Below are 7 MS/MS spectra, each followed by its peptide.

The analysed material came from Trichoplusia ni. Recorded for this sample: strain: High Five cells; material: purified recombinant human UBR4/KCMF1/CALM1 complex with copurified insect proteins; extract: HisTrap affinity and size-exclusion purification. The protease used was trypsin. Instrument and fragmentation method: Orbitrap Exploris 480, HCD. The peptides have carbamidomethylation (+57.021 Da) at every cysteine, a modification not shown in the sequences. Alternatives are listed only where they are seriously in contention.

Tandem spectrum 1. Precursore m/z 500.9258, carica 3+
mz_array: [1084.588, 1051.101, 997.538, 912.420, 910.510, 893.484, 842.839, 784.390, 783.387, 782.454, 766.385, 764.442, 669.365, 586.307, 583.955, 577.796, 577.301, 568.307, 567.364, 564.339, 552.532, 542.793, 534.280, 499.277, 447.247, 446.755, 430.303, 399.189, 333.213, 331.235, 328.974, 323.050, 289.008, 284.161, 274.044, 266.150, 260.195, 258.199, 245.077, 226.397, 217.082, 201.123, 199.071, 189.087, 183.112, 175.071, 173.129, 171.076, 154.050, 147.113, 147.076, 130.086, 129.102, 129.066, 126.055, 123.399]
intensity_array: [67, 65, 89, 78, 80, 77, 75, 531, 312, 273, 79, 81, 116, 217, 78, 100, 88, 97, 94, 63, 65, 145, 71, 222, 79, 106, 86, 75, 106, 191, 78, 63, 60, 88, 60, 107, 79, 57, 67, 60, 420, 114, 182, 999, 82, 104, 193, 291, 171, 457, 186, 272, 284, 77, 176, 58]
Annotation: 189.09 -> a2, 147.11 -> y1, 217.08 -> b2, 129.10 -> y1-H2O, 782.45 -> y7, 130.09 -> y1-NH3, 499.28 -> y9^2, 586.31 -> y11^2, 173.13 -> internal-SI-CO, 331.24 -> y3, 147.08 -> internal-SS-CO, 199.07 -> b2-H2O, 542.79 -> y10^2, 201.12 -> internal-SI, 446.76 -> y8-H2O^2, 175.07 -> internal-SS, 577.80 -> y11-NH3^2, 567.36 -> y5, 997.54 -> y9, 577.30 -> y11-H2O^2, 430.30 -> y4, 183.11 -> internal-SI-H2O, 764.44 -> y7-H2O, 910.51 -> y8, 260.20 -> y2, 447.25 -> y8-NH3^2, 893.48 -> y8-NH3, 399.19 -> b4-H2O, 534.28 -> y10-NH3^2, 1084.59 -> y10
Proposed peptides:
- ESISSSQNTHVALK (confidence 99%)
PTMs: none; Chemical formula: C62H105N19O24; Matched intensity: 64%; Bond coverage: 11 of 13; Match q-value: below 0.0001; Taxon: Trichoplusia ni

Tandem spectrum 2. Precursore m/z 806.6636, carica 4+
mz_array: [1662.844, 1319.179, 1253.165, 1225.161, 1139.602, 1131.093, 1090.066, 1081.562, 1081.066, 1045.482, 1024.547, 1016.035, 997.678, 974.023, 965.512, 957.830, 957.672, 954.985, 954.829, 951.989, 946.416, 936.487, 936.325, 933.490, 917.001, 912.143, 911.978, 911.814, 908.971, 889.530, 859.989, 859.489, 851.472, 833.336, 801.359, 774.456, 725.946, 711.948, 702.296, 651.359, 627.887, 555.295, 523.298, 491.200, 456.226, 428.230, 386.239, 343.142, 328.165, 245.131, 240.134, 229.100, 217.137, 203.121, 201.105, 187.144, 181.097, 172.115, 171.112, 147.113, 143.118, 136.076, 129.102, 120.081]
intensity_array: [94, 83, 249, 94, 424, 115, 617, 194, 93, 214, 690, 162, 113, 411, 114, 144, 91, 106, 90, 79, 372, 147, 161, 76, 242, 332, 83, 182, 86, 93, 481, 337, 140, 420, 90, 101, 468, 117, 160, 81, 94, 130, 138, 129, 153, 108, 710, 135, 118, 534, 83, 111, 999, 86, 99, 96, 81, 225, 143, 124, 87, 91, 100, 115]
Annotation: 217.14 -> a2, 386.24 -> y4, 1024.55 -> y19^2, 1090.07 -> y20^2, 245.13 -> b2, 859.99 -> y16^2 iso1, 1139.60 -> y21^2, 833.34 -> b8, 974.02 -> y18^2, 946.42 -> b9, 859.49 -> y16^2, 912.14 -> y26^3 iso1, 1253.17 -> y24^2, 917.00 -> y17^2, 1045.48 -> b10, 1081.56 -> y20-NH3^2, 911.81 -> y26^3, 1016.04 -> y19-NH3^2, 456.23 -> internal-PMGGI, 171.11 -> internal-GI, 851.47 -> y8, 523.30 -> y5, 343.14 -> internal-PMGG, 555.30 -> internal-PMGGIV, 491.20 -> b4, 147.11 -> y1, 1131.09 -> y21-NH3^2, 965.51 -> y18-NH3^2, 229.10 -> internal-PM, 129.10 -> y1-H2O, 201.11 -> internal-PM-CO, 1081.07 -> y20-H2O^2, 143.12 -> internal-GI-CO, 240.13 -> internal-PAA, 651.36 -> y6
Proposed peptides:
- MLMDPMGGIVMTNDGNAILREITVQHPAAK (confidence 90%)
PTMs: none; Chemical formula: C137H231N39O42S4; Matched intensity: 73%; Bond coverage: 15 of 29; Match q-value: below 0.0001; Taxon: Trichoplusia ni

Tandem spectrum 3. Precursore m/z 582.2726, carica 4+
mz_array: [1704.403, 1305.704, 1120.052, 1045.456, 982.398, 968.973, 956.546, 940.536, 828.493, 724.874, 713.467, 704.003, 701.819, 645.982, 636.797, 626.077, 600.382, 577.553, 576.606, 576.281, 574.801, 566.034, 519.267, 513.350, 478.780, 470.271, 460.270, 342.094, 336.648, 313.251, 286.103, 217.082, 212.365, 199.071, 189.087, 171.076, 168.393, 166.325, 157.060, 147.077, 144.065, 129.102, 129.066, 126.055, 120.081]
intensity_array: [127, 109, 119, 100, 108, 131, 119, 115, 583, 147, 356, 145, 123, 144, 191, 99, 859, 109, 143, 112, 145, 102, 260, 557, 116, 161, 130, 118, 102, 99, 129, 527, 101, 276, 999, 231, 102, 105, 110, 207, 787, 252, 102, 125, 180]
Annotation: 189.09 -> a2, 600.38 -> y5, 828.49 -> y7, 513.35 -> y4, 217.08 -> b2, 713.47 -> y6, 199.07 -> b2-H2O, 129.10 -> y1-H2O, 120.08 -> immonium F, 470.27 -> y8-NH3^2, 724.87 -> y12^2, 704.00 -> y18^3, 645.98 -> y16^3, 286.10 -> b3-H2O, 956.55 -> y8, 478.78 -> y8^2
Proposed peptides:
- DTSSDEDKFETDQDISPRLK (confidence 90%)
PTMs: none; Chemical formula: C96H152N26O41; Matched intensity: 56%; Bond coverage: 8 of 19; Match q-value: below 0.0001; Taxon: Trichoplusia ni

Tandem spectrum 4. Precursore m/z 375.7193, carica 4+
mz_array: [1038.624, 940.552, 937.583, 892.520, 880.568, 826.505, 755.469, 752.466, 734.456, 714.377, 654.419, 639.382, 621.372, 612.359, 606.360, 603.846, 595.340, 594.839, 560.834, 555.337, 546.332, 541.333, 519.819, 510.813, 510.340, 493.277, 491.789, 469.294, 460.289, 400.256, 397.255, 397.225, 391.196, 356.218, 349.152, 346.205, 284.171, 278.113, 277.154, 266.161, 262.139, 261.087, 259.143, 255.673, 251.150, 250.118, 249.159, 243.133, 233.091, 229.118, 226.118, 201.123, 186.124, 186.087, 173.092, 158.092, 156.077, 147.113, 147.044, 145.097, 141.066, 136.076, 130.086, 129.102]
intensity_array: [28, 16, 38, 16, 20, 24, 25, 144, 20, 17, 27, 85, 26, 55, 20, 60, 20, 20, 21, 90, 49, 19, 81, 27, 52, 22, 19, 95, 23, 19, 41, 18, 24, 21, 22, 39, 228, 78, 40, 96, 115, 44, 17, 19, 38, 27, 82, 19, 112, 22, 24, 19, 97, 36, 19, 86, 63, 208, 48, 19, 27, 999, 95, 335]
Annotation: 136.08 -> immonium Y, 129.10 -> y1-H2O, 284.17 -> y2, 147.11 -> y1, 752.47 -> y6, 186.12 -> internal-GK, 266.16 -> y2-H2O, 469.29 -> y8^2, 130.09 -> y1-NH3, 555.34 -> y10^2, 158.09 -> internal-NA-CO, 639.38 -> y5, 249.16 -> a2, 519.82 -> y9^2, 278.11 -> internal-YN, 603.85 -> y11-NH3^2, 612.36 -> y11^2, 510.34 -> y4, 546.33 -> y10-H2O^2, 397.26 -> y3, 277.15 -> b2, 251.15 -> internal-IH, 937.58 -> y8, 186.09 -> internal-NA, 1038.62 -> y9, 510.81 -> y9-H2O^2, 250.12 -> internal-YN-CO, 621.37 -> y5-H2O, 391.20 -> b3, 460.29 -> y8-H2O^2, 349.15 -> internal-YNA, 493.28 -> internal-ELIH, 356.22 -> internal-LEL, 880.57 -> y7, 734.46 -> y6-H2O, 173.09 -> internal-AT, 243.13 -> internal-LE, 255.67 -> y4^2, 400.26 -> internal-TGKL, 145.10 -> internal-AT-CO, 259.14 -> b2-H2O
Proposed peptides:
- IYNATGKLELIHK (confidence 99%)
PTMs: none; Chemical formula: C69H114N18O19; Matched intensity: 82%; Bond coverage: 11 of 12; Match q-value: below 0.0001; Taxon: Trichoplusia ni

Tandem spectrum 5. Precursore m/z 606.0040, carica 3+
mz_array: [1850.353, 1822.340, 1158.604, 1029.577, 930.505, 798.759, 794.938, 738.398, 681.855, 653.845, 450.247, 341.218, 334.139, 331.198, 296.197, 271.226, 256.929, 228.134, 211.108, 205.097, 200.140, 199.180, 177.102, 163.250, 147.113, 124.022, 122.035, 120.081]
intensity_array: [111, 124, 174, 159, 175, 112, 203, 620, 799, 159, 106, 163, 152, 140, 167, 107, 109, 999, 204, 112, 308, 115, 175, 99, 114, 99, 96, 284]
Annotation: 228.13 -> b2, 681.86 -> y12^2, 738.40 -> y13^2, 200.14 -> a2, 120.08 -> immonium F, 211.11 -> b2-NH3, 794.94 -> y14^2, 177.10 -> internal-GF-CO, 930.51 -> y8, 1158.60 -> y10, 341.22 -> b3, 1029.58 -> y9, 334.14 -> internal-GFE, 331.20 -> y3, 147.11 -> y1, 205.10 -> internal-GF
Proposed peptides:
- LNILGFEVIDRQSPSK (confidence 99%)
PTMs: none; Chemical formula: C81H134N22O25; Matched intensity: 77%; Bond coverage: 8 of 15; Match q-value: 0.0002; Taxon: Trichoplusia ni

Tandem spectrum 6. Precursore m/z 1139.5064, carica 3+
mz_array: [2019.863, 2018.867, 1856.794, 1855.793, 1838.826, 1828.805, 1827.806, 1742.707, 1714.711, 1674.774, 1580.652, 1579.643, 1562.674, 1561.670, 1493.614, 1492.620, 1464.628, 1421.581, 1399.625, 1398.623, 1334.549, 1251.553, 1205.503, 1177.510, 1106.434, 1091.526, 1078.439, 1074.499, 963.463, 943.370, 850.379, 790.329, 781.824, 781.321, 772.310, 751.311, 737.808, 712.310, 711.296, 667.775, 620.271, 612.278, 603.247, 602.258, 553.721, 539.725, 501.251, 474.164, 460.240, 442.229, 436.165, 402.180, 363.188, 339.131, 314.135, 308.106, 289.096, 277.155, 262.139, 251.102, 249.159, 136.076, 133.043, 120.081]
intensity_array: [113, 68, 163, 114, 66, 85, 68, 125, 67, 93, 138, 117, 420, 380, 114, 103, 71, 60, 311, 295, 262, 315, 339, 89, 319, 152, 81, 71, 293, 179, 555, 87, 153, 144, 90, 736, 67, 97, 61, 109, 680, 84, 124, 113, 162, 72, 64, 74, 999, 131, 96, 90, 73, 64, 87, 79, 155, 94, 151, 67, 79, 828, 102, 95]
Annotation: 460.24 -> y4, 136.08 -> immonium Y, 751.31 -> y6, 620.27 -> y5, 850.38 -> y7, 1562.67 -> y12 iso1, 1561.67 -> y12, 1205.50 -> b9, 1106.43 -> b8, 1251.55 -> y10, 1399.63 -> y11 iso1, 1398.62 -> y11, 963.46 -> y8, 1334.55 -> b10, 943.37 -> b7, 1856.79 -> b15 iso1, 553.72 -> b8^2, 289.10 -> internal-CQ, 781.82 -> b13-NH3^2, 1091.53 -> y9, 262.14 -> y2, 781.32 -> b13-H2O^2, 1580.65 -> b13 iso1, 442.23 -> y4-H2O, 1742.71 -> b14, 1579.64 -> b13, 1493.61 -> b12 iso1, 1855.79 -> b15, 2019.86 -> b16 iso1, 602.26 -> y5-H2O, 667.78 -> b10^2, 1492.62 -> b12, 133.04 -> immonium C(cam), 436.17 -> internal-FCQ, 120.08 -> immonium F, 277.16 -> internal-YL, 1674.77 -> y13, 402.18 -> internal-CQL, 772.31 -> b5, 1177.51 -> a9, 790.33 -> b13^2, 314.14 -> internal-PTD, 1828.81 -> a15 iso1, 612.28 -> b4, 1078.44 -> a8, 249.16 -> internal-YL-CO, 308.11 -> internal-FC, 474.16 -> internal-CPTD, 363.19 -> y3, 1464.63 -> a12, 1074.50 -> y9-NH3, 1827.81 -> a15, 2018.87 -> b16, 251.10 -> internal-SY, 737.81 -> b12-H2O^2, 1714.71 -> a14, 501.25 -> internal-CQLV, 711.30 -> b11^2, 1421.58 -> b11
Proposed peptides:
- YRYECGNYVESASYLYFCQLVMCPTDK (confidence 90%)
PTMs: only the fixed ones; Chemical formula: C151H218N36O47S4; Matched intensity: 96%; Bond coverage: 21 of 26; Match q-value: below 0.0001; Taxon: Trichoplusia ni

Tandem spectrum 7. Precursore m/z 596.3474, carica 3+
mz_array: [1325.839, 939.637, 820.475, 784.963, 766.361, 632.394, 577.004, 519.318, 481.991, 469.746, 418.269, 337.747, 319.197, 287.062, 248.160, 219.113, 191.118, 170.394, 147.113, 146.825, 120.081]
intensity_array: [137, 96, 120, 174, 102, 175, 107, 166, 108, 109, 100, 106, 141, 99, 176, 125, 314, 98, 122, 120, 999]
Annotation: 120.08 -> immonium F, 191.12 -> a2, 248.16 -> y2, 632.39 -> y6, 784.96 -> y13^2, 519.32 -> y5, 319.20 -> y3, 219.11 -> b2, 147.11 -> y1, 820.48 -> y14^2, 418.27 -> y4
Proposed peptides:
- FAFLRYPFILTVATK (confidence 99%)
PTMs: none; Chemical formula: C90H135N19O19; Matched intensity: 71%; Bond coverage: 8 of 14; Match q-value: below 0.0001; Taxon: Trichoplusia ni